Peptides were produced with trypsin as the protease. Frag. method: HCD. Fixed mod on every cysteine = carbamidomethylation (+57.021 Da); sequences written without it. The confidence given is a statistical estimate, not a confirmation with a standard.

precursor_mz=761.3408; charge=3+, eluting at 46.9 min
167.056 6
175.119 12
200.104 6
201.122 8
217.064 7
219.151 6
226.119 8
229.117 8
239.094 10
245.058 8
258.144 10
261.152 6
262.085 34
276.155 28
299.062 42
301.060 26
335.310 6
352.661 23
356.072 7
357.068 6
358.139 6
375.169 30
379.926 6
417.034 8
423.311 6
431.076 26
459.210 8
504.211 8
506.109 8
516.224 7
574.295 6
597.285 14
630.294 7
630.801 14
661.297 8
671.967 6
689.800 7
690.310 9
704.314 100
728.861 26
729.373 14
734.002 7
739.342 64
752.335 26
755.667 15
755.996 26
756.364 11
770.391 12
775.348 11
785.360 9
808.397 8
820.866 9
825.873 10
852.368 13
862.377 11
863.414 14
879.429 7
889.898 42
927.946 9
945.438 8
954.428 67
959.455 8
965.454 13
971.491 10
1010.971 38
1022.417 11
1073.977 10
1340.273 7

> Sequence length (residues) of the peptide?
It has 19 residues.

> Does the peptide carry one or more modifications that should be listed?
Yes, it has oxidation on M1.

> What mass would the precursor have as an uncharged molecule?
Result 2281.001 Da; calc: (m/z − 1.00728) × 3.

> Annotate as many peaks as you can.
175.119: y1 | 704.314: y6 | 352.661: y6^2 | 775.348: y7 | 862.377: y8 | 1022.417: y9 | 825.873: y14^2 | 889.898: y15^2 | 954.428: y16^2 | 1010.971: y17^2 | 262.085: b2 | 375.169: b3 | 504.211: b4 | 459.210: b7^2 | 630.801: b10^2 | 245.058: b2-NH3 | 358.139: b3-NH3 | 755.667: parent-NH3^3 | 226.119: int APG | 755.996: parent-NH3^3 isotope

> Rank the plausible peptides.
#1 M(ox)NLEQERPFVCSAPGCSQR: 99%

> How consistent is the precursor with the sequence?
-1.4 ppm, based on a calculated m/z of 761.3419.

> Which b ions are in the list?
b2, b3, b4, b7 and b10.

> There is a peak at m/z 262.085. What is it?
The signal at m/z 262.085 corresponds to b2, namely the first 2 residues (MN), charge 1+.

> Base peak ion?
The m/z 704.314 peak is y6, meaning the last 6 residues (PGCSQR), charge 1+.